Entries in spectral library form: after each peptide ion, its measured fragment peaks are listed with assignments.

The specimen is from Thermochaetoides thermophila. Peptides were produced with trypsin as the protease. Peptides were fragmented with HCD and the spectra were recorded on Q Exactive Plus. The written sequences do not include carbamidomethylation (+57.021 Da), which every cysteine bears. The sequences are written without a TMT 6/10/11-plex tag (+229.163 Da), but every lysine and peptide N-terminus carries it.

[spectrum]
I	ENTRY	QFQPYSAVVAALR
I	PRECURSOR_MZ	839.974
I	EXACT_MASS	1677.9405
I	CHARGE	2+
110.071(127)
120.080(175) Imm-F
136.075(87) Imm-Y
159.091(157)
173.149(74)
173.464(650)
173.473(235)
175.119(327) y1
183.148(71)
230.169(601) cleaved tag
248.180(266)
330.232(181) a1
358.227(420) b1
359.211(73)
376.275(224)
473.327(82)
477.303(81) a2
490.755(69)
505.295(279) b2
517.265(86)
605.359(165) a3
633.354(612) b3
658.334(111)
786.482(129) y8
831.465(316) precursor-NH3²⁺
865.467(74)
929.584(78)
1003.614(128)
1046.597(1000) y10
1051.538(200) b7
1150.603(144) b8
1157.630(85) y11-NH3
1174.654(295) y11
1320.716(93) b10
1321.725(444) y12
1449.775(104)
1504.820(66) b12
1520.811(153)
1521.822(305)
1524.828(502)
Confidence in the match: near certain

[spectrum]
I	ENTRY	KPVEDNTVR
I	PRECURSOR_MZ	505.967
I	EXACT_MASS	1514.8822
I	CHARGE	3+
158.092(105) y1-NH3
175.119(653) y1
193.097(143)
230.170(578) cleaved tag
248.180(119)
280.219(737)
288.202(307)
294.217(561) b1²⁺
362.201(86)
367.228(110)
378.279(93)
392.278(108) b3²⁺
433.309(97)
456.798(148) b4²⁺
489.277(536) y4
491.291(148)
499.965(89) precursor-H2O³⁺
513.810(89)
514.311(739) b5²⁺
571.334(405) b6²⁺
587.428(163) b1
599.844(139)
604.303(141) y5
607.860(221)
612.852(203) b7-H2O²⁺
621.857(520) b7²⁺
643.866(196)
671.389(155) b8²⁺
672.379(89)
679.384(253)
679.885(840)
680.889(860)
681.389(1000)
695.399(111)
723.397(331)
733.347(189) y6
832.415(123) y7
853.468(228)
855.476(195)
929.467(966) y8
Confidence in the match: near certain

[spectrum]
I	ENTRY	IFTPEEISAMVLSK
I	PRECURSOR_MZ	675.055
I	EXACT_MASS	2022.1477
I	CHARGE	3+
173.471(46)
183.112(69)
203.121(47)
227.102(56) internal PE
230.169(99) cleaved tag
294.144(83)
312.154(81)
343.253(42) b1
356.144(140) internal PEE
376.275(435) y1
409.235(73)
462.303(41)
463.306(931) y2
464.751(58)
473.757(345)
490.322(70) b2
530.298(109)
538.249(53)
555.804(44)
564.809(502)
573.359(53) b3-H2O
573.815(101)
575.388(43)
576.390(959) y3
591.369(600) b3
600.328(153)
806.500(243) y5
817.464(518) b5
877.536(94) y6
918.512(48) a6
928.498(40) b6-H2O
945.506(51)
946.506(1000) b6
964.567(97) y7
1059.591(101) b7
1128.612(114) b8-H2O
1146.619(60) b8
1199.650(47) b9-H2O
1217.658(132) b9
1348.703(61) b10
Confidence in the match: near certain